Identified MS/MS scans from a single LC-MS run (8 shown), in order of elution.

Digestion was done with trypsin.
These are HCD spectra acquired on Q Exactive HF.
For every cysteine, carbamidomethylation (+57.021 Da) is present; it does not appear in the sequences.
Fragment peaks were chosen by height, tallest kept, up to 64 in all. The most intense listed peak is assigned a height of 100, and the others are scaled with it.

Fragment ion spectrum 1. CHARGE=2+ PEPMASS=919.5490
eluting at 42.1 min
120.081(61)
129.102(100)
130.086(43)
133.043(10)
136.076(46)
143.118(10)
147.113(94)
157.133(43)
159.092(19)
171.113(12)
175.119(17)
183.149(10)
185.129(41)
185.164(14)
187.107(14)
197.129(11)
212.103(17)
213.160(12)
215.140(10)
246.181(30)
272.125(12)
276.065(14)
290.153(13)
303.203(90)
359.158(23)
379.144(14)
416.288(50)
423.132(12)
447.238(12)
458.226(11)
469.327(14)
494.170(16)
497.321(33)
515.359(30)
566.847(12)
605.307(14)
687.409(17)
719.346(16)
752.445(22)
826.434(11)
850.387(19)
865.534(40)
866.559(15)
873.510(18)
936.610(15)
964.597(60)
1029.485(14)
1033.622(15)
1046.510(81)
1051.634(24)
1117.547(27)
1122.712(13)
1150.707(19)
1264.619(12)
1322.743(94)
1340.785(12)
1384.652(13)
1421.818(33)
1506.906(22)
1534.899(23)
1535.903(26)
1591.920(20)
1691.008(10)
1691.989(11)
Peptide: RLNIPSALVSVGDVIGVK picked at isotope +1 (0.99)
Identified fragments:
120.081(61) unassigned
129.102(100) y1-H2O+
130.086(43) y1-NH3+
133.043(10) unassigned
136.076(46) unassigned
143.118(10) internal IG-CO
147.113(94) y1+
157.133(43) internal AL-CO
159.092(19) unassigned
171.113(12) internal IG
175.119(17) unassigned
183.149(10) unassigned
185.129(41) internal AL
185.164(14) internal LV-CO
187.107(14) internal VS
197.129(11) unassigned
212.103(17) unassigned
213.160(12) internal LV
215.140(10) unassigned
246.181(30) y2+
272.125(12) internal VGD
276.065(14) unassigned
290.153(13) unassigned
303.203(90) y3+
359.158(23) internal SVGD
379.144(14) unassigned
416.288(50) y4+
423.132(12) unassigned
447.238(12) unassigned
458.226(11) unassigned
469.327(14) a4+
494.170(16) unassigned
497.321(33) b4+
515.359(30) y5+
566.847(12) b11-H2O++
605.307(14) unassigned
687.409(17) y7+
719.346(16) unassigned
752.445(22) b7+
826.434(11) unassigned
850.387(19) unassigned
865.534(40) b8+
866.559(15) unassigned
873.510(18) y9+
936.610(15) unassigned
964.597(60) b9+
1029.485(14) unassigned
1033.622(15) b10-H2O+
1046.510(81) unassigned
1051.634(24) b10+
1117.547(27) unassigned
1122.712(13) unassigned
1150.707(19) b11+
1264.619(12) unassigned
1322.743(94) b13+
1340.785(12) y14+
1384.652(13) unassigned
1421.818(33) b14+
1506.906(22) a15+
1534.899(23) b15+
1535.903(26) b15+ 13C
1591.920(20) b16+
1691.008(10) b17+
1691.989(11) unassigned

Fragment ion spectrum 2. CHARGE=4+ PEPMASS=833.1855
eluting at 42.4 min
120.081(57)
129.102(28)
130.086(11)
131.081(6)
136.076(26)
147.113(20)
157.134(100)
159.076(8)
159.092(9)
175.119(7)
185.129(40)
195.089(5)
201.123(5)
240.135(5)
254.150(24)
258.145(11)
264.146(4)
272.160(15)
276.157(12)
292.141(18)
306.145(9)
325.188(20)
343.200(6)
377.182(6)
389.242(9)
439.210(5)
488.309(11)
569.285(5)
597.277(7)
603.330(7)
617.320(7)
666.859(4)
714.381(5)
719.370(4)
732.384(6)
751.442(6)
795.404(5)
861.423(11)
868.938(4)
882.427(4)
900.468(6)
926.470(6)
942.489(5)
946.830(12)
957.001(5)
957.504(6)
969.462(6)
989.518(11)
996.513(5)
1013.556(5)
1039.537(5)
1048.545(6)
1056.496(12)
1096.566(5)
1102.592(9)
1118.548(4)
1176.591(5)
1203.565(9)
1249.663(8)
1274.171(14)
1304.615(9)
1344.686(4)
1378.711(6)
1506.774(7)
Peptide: ALSAFPGHPTHWLLGHVQEFLKEEDVLEK picked at isotope +2 (0.99)
Identified fragments:
120.081(57) imm(F)
129.102(28) y1-H2O+
130.086(11) y1-NH3+
131.081(6) internal SA-CO
136.076(26) unassigned
147.113(20) y1+
157.134(100) a2+
159.076(8) internal SA
159.092(9) imm(W)
175.119(7) unassigned
185.129(40) b2+
195.089(5) internal GH
201.123(5) internal LS
240.135(5) unassigned
254.150(24) b3-H2O+
258.145(11) y2-H2O+
264.146(4) unassigned
272.160(15) b3+
276.157(12) y2+
292.141(18) internal PGH
306.145(9) internal SAF
325.188(20) b4-H2O+
343.200(6) b4+
377.182(6) unassigned
389.242(9) y3+
439.210(5) internal FPGH
488.309(11) y4+
569.285(5) unassigned
597.277(7) unassigned
603.330(7) y5+
617.320(7) unassigned
666.859(4) unassigned
714.381(5) y6-H2O+
719.370(4) unassigned
732.384(6) y6+
751.442(6) unassigned
795.404(5) unassigned
861.423(11) y7+
868.938(4) unassigned
882.427(4) unassigned
900.468(6) y15++
926.470(6) unassigned
942.489(5) unassigned
946.830(12) y24+++
957.001(5) y16++
957.504(6) y16++ 13C
969.462(6) unassigned
989.518(11) y8+
996.513(5) unassigned
1013.556(5) y17++
1039.537(5) unassigned
1048.545(6) y27+++
1056.496(12) unassigned
1096.566(5) unassigned
1102.592(9) y9+
1118.548(4) unassigned
1176.591(5) unassigned
1203.565(9) unassigned
1249.663(8) y10+
1274.171(14) y21++
1304.615(9) unassigned
1344.686(4) unassigned
1378.711(6) y11+
1506.774(7) y12+

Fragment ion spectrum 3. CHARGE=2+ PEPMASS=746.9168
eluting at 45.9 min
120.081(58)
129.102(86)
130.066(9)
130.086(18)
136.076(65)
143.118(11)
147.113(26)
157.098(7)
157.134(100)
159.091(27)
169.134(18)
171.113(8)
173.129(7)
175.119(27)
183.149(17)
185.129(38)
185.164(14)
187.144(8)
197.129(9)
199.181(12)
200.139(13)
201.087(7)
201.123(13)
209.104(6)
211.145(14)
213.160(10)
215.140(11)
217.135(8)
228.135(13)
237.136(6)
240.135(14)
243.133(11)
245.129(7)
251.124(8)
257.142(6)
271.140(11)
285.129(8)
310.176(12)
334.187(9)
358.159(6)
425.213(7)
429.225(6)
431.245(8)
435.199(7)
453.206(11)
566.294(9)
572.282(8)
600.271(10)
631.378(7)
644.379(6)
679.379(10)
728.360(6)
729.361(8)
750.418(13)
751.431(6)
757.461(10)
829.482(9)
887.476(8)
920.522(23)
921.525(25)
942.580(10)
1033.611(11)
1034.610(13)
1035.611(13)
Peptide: VGNWLYLENLIR picked at isotope +3 (0.90)
Identified fragments:
120.081(58) unassigned
129.102(86) a2+
130.066(9) unassigned
130.086(18) unassigned
136.076(65) imm(Y)
143.118(11) unassigned
147.113(26) unassigned
157.098(7) b2+
157.134(100) unassigned
159.091(27) imm(W)
169.134(18) unassigned
171.113(8) unassigned
173.129(7) unassigned
175.119(27) y1+
183.149(17) unassigned
185.129(38) unassigned
185.164(14) unassigned
187.144(8) unassigned
197.129(9) unassigned
199.181(12) unassigned
200.139(13) unassigned
201.087(7) unassigned
201.123(13) unassigned
209.104(6) unassigned
211.145(14) unassigned
213.160(10) unassigned
215.140(11) unassigned
217.135(8) unassigned
228.135(13) unassigned
237.136(6) unassigned
240.135(14) unassigned
243.133(11) unassigned
245.129(7) unassigned
251.124(8) unassigned
257.142(6) unassigned
271.140(11) b3+
285.129(8) unassigned
310.176(12) unassigned
334.187(9) unassigned
358.159(6) unassigned
425.213(7) unassigned
429.225(6) unassigned
431.245(8) unassigned
435.199(7) unassigned
453.206(11) unassigned
566.294(9) unassigned
572.282(8) unassigned
600.271(10) unassigned
631.378(7) unassigned
644.379(6) y5+
679.379(10) unassigned
728.360(6) unassigned
729.361(8) unassigned
750.418(13) unassigned
751.431(6) unassigned
757.461(10) y6+
829.482(9) unassigned
887.476(8) unassigned
920.522(23) y7+
921.525(25) y7+ 13C
942.580(10) unassigned
1033.611(11) y8+
1034.610(13) y8+ 13C
1035.611(13) y8+ 13C2

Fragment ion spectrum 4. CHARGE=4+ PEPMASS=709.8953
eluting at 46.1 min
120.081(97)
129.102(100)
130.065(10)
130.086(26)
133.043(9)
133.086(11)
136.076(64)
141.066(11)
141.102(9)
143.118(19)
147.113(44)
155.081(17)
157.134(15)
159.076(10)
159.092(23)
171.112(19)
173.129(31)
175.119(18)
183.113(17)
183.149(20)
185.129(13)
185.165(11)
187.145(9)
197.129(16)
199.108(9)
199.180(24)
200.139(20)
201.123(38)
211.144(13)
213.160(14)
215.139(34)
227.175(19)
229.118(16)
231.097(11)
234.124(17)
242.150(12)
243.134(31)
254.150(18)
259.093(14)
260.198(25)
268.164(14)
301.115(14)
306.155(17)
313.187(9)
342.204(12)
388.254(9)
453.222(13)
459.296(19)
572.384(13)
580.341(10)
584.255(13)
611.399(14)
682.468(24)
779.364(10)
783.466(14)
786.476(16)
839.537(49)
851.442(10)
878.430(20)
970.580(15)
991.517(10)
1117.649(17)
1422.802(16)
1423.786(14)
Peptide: AKDLLLEIGTEEVPAHFMPGILAQLK picked at isotope +3 (0.90)
Identified fragments:
120.081(97) imm(F)
129.102(100) y1-H2O+
130.065(10) unassigned
130.086(26) y1-NH3+
133.043(9) unassigned
133.086(11) unassigned
136.076(64) unassigned
141.066(11) unassigned
141.102(9) unassigned
143.118(19) unassigned
147.113(44) y1+
155.081(17) unassigned
157.134(15) unassigned
159.076(10) unassigned
159.092(23) unassigned
171.112(19) unassigned
173.129(31) unassigned
175.119(18) unassigned
183.113(17) b2-NH3+
183.149(20) unassigned
185.129(13) unassigned
185.165(11) unassigned
187.145(9) unassigned
197.129(16) unassigned
199.108(9) unassigned
199.180(24) unassigned
200.139(20) b2+
201.123(38) unassigned
211.144(13) unassigned
213.160(14) unassigned
215.139(34) unassigned
227.175(19) unassigned
229.118(16) unassigned
231.097(11) unassigned
234.124(17) unassigned
242.150(12) unassigned
243.134(31) unassigned
254.150(18) unassigned
259.093(14) unassigned
260.198(25) y2+
268.164(14) unassigned
301.115(14) unassigned
306.155(17) internal PAH
313.187(9) internal LAQ
342.204(12) internal DLL
388.254(9) y3+
453.222(13) unassigned
459.296(19) y4+
572.384(13) y5+
580.341(10) unassigned
584.255(13) unassigned
611.399(14) unassigned
682.468(24) unassigned
779.364(10) unassigned
783.466(14) b7+
786.476(16) unassigned
839.537(49) y8+
851.442(10) unassigned
878.430(20) unassigned
970.580(15) y9+
991.517(10) unassigned
1117.649(17) y10+
1422.802(16) y13+
1423.786(14) unassigned

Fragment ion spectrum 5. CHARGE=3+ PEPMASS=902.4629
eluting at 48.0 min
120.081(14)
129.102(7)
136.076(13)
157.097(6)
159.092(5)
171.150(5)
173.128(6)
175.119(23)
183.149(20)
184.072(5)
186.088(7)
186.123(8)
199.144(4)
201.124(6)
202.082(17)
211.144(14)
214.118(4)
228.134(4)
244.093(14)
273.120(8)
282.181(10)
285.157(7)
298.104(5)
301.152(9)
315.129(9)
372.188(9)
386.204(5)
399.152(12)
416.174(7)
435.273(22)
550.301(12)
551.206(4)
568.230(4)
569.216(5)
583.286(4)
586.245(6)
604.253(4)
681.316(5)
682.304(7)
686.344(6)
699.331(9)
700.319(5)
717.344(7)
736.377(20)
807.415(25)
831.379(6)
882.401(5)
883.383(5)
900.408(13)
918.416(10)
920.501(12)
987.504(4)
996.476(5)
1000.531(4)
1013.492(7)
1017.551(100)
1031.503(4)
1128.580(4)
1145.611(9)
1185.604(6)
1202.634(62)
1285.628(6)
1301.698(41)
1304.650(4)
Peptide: QDATSTINSIASNVVGQPLAWDFIR picked at isotope +2 (0.95)
Identified fragments:
120.081(14) imm(F)
129.102(7) internal VG-CO
136.076(13) unassigned
157.097(6) internal VG
159.092(5) imm(W)
171.150(5) internal VV-CO
173.128(6) internal SI-CO
175.119(23) y1+
183.149(20) internal PL-CO
184.072(5) internal NS-H2O
186.088(7) internal GQ
186.123(8) internal NV-CO
199.144(4) internal VV
201.124(6) internal SI
202.082(17) internal NS
211.144(14) internal PL
214.118(4) internal NV
228.134(4) internal IN
244.093(14) b2+
273.120(8) internal ASN
282.181(10) internal PLA
285.157(7) internal VGQ
298.104(5) b3-NH3+
301.152(9) internal SNV
315.129(9) b3+
372.188(9) internal ASNV
386.204(5) internal NSIA
399.152(12) b4-NH3+
416.174(7) b4+
435.273(22) y3+
550.301(12) y4+
551.206(4) unassigned
568.230(4) unassigned
569.216(5) unassigned
583.286(4) internal PLAWD
586.245(6) b6-H2O+
604.253(4) b6+
681.316(5) unassigned
682.304(7) unassigned
686.344(6) unassigned
699.331(9) b7-H2O+
700.319(5) b7-NH3+
717.344(7) b7+
736.377(20) y5+
807.415(25) y6+
831.379(6) b8+
882.401(5) unassigned
883.383(5) unassigned
900.408(13) b9-H2O+
918.416(10) b9+
920.501(12) y7+
987.504(4) unassigned
996.476(5) unassigned
1000.531(4) y8-NH3+
1013.492(7) b10-H2O+
1017.551(100) y8+
1031.503(4) b10+
1128.580(4) y9-NH3+
1145.611(9) y9+
1185.604(6) y10-NH3+
1202.634(62) y10+
1285.628(6) unassigned
1301.698(41) y11+
1304.650(4) unassigned

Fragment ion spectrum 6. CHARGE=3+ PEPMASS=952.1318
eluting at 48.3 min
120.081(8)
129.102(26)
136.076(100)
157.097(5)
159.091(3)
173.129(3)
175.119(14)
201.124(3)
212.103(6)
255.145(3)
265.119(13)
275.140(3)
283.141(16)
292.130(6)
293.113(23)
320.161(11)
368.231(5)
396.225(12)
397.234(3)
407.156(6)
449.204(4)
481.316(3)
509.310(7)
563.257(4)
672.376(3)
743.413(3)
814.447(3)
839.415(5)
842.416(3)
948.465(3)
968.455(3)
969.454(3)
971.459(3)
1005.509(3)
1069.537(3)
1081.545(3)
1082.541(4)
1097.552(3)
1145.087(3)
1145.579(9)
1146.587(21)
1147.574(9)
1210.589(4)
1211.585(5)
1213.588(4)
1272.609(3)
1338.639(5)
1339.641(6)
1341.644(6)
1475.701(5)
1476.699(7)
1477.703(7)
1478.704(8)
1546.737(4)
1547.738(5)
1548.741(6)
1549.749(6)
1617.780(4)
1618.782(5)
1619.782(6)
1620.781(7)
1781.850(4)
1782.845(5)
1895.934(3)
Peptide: GVYENPGGAILYAAHQELEYLCLDR picked at isotope +3 (0.98)
Identified fragments:
120.081(8) unassigned
129.102(26) a2+
136.076(100) imm(Y)
157.097(5) b2+
159.091(3) unassigned
173.129(3) unassigned
175.119(14) y1+
201.124(3) unassigned
212.103(6) internal NP
255.145(3) unassigned
265.119(13) internal YE-CO
275.140(3) unassigned
283.141(16) internal PGGA
292.130(6) unassigned
293.113(23) internal YE
320.161(11) b3+
368.231(5) unassigned
396.225(12) internal PGGAI
397.234(3) unassigned
407.156(6) internal YEN
449.204(4) b4+
481.316(3) unassigned
509.310(7) internal PGGAIL
563.257(4) b5+
672.376(3) unassigned
743.413(3) unassigned
814.447(3) unassigned
839.415(5) y6+
842.416(3) unassigned
948.465(3) unassigned
968.455(3) y7+
969.454(3) y7+ 13C
971.459(3) unassigned
1005.509(3) unassigned
1069.537(3) unassigned
1081.545(3) y8+
1082.541(4) y8+ 13C
1097.552(3) unassigned
1145.087(3) y20++
1145.579(9) y20++ 13C
1146.587(21) unassigned
1147.574(9) unassigned
1210.589(4) y9+
1211.585(5) y9+ 13C
1213.588(4) unassigned
1272.609(3) b23-H2O++
1338.639(5) y10+
1339.641(6) y23-NH3++
1341.644(6) unassigned
1475.701(5) y11+
1476.699(7) y11+ 13C
1477.703(7) y11+ 13C2
1478.704(8) y11+ 13C3
1546.737(4) y12+
1547.738(5) y12+ 13C
1548.741(6) y12+ 13C2
1549.749(6) y12+ 13C3
1617.780(4) y13+
1618.782(5) y13+ 13C
1619.782(6) y13+ 13C2
1620.781(7) y13+ 13C3
1781.850(4) unassigned
1782.845(5) unassigned
1895.934(3) unassigned

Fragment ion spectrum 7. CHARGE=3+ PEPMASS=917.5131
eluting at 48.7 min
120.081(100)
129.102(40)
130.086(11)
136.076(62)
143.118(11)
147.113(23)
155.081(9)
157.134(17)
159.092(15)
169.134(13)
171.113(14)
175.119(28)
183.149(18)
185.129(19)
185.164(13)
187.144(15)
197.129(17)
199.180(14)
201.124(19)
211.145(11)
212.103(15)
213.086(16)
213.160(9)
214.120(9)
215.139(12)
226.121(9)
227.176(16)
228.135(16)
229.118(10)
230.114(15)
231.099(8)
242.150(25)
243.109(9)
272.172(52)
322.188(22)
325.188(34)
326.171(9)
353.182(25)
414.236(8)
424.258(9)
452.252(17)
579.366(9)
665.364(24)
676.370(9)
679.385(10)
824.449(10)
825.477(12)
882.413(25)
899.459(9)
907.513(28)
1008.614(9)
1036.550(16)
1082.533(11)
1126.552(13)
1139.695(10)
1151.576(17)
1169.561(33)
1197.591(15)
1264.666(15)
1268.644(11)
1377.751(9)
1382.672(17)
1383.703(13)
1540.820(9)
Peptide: LATQIGSGLVGVLYILDEPSIGLHQR picked at isotope +1 (0.90)
Identified fragments:
120.081(100) unassigned
129.102(40) unassigned
130.086(11) unassigned
136.076(62) imm(Y)
143.118(11) unassigned
147.113(23) unassigned
155.081(9) unassigned
157.134(17) a2+
159.092(15) unassigned
169.134(13) unassigned
171.113(14) unassigned
175.119(28) y1+
183.149(18) unassigned
185.129(19) b2+
185.164(13) unassigned
187.144(15) unassigned
197.129(17) unassigned
199.180(14) unassigned
201.124(19) unassigned
211.145(11) unassigned
212.103(15) unassigned
213.086(16) unassigned
213.160(9) unassigned
214.120(9) unassigned
215.139(12) unassigned
226.121(9) unassigned
227.176(16) unassigned
228.135(16) unassigned
229.118(10) unassigned
230.114(15) unassigned
231.099(8) unassigned
242.150(25) unassigned
243.109(9) unassigned
272.172(52) unassigned
322.188(22) unassigned
325.188(34) unassigned
326.171(9) unassigned
353.182(25) unassigned
414.236(8) b4+
424.258(9) unassigned
452.252(17) unassigned
579.366(9) unassigned
665.364(24) unassigned
676.370(9) unassigned
679.385(10) unassigned
824.449(10) b9-NH3+
825.477(12) unassigned
882.413(25) unassigned
899.459(9) unassigned
907.513(28) y8+
1008.614(9) unassigned
1036.550(16) y9+
1082.533(11) unassigned
1126.552(13) unassigned
1139.695(10) unassigned
1151.576(17) y10+
1169.561(33) unassigned
1197.591(15) unassigned
1264.666(15) y11+
1268.644(11) unassigned
1377.751(9) y12+
1382.672(17) unassigned
1383.703(13) unassigned
1540.820(9) y13+

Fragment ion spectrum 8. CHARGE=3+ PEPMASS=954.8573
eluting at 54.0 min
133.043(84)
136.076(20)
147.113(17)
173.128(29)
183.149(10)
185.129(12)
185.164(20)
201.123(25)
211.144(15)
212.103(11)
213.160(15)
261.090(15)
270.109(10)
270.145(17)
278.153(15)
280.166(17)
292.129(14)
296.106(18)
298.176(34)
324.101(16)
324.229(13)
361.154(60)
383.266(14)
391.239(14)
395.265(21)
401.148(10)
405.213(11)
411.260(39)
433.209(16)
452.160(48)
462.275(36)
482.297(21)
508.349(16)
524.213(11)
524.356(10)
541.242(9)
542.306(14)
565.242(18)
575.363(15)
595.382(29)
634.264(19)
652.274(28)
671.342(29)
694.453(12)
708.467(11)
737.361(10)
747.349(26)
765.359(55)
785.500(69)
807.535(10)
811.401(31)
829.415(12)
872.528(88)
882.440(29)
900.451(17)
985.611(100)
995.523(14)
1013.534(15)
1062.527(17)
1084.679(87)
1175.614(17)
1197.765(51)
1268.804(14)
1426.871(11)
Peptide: SLCYQLPSLLMEGTAIVISPLIALMK picked at isotope +1 (0.99)
Identified fragments:
133.043(84) imm(C(cam))
136.076(20) imm(Y)
147.113(17) y1+
173.128(29) a2+
183.149(10) internal LP-CO
185.129(12) internal AI
185.164(20) internal IV-CO
201.123(25) b2+
211.144(15) internal LP
212.103(11) unassigned
213.160(15) internal IV
261.090(15) internal ME
270.109(10) unassigned
270.145(17) unassigned
278.153(15) y2+
280.166(17) internal LPS-H2O
292.129(14) internal YQ
296.106(18) internal CY-CO
298.176(34) internal LPS
324.101(16) internal CY
324.229(13) internal PLI
361.154(60) b3+
383.266(14) unassigned
391.239(14) y3+
395.265(21) internal PLIA
401.148(10) unassigned
405.213(11) internal YQL
411.260(39) internal LPSL
433.209(16) unassigned
452.160(48) internal CYQ
462.275(36) y4+
482.297(21) unassigned
508.349(16) internal PLIAL
524.213(11) b4+
524.356(10) unassigned
541.242(9) unassigned
542.306(14) unassigned
565.242(18) internal LCYQ
575.363(15) y5+
595.382(29) unassigned
634.264(19) b5-H2O+
652.274(28) b5+
671.342(29) internal PSLLME
694.453(12) unassigned
708.467(11) unassigned
737.361(10) a6+
747.349(26) b6-H2O+
765.359(55) b6+
785.500(69) y7+
807.535(10) unassigned
811.401(31) unassigned
829.415(12) unassigned
872.528(88) y8+
882.440(29) unassigned
900.451(17) unassigned
985.611(100) y9+
995.523(14) unassigned
1013.534(15) unassigned
1062.527(17) b9+
1084.679(87) y10+
1175.614(17) b10+
1197.765(51) y11+
1268.804(14) y12+
1426.871(11) y14+